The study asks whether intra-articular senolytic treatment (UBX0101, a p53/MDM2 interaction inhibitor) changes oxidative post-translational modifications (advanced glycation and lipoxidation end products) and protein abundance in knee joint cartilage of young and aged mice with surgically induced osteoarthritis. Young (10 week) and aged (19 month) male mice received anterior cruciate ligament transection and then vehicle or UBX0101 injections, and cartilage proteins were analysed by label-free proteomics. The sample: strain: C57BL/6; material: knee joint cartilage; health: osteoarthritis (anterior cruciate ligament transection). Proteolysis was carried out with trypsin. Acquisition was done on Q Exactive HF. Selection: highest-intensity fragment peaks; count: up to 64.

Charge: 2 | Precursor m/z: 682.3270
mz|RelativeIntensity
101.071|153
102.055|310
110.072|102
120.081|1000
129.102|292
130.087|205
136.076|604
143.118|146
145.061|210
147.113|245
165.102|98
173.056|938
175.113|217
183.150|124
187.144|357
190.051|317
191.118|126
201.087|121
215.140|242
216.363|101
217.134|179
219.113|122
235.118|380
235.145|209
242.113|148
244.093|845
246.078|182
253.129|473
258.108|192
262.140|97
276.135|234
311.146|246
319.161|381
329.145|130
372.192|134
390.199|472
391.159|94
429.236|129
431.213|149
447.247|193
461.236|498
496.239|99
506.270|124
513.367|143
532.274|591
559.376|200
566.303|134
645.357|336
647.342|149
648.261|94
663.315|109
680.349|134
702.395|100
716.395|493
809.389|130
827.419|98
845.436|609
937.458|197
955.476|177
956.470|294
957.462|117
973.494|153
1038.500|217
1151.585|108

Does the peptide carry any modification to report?
Reportable modification: yes; carbamylation on the N-terminus.

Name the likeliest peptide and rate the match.
(+43.01)-EAFQEALAAAGDK
P(correct): 90%

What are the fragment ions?
147.11 [y1] | 262.14 [y2] | 319.16 [y3] | 390.20 [y4] | 461.24 [y5] | 532.27 [y6] | 645.36 [y7] | 716.40 [y8] | 845.44 [y9] | 973.49 [y10] | 173.06 [b1] | 244.09 [b2] | 391.16 [b3] | 648.26 [b5] | 129.10 [y1-H2O] | 130.09 [y1-NH3] | 372.19 [y4-H2O] | 827.42 [y9-H2O] | 956.47 [y10-NH3] | 145.06 [a1] | 191.12 [internal AF-CO] | 201.09 [internal EA] | 219.11 [internal AF] | 258.11 [internal QE] | 276.14 [internal FQ] | 329.15 [internal QEA] | 101.07 [imm(Q)] | 102.06 [imm(E)] | 120.08 [imm(F)]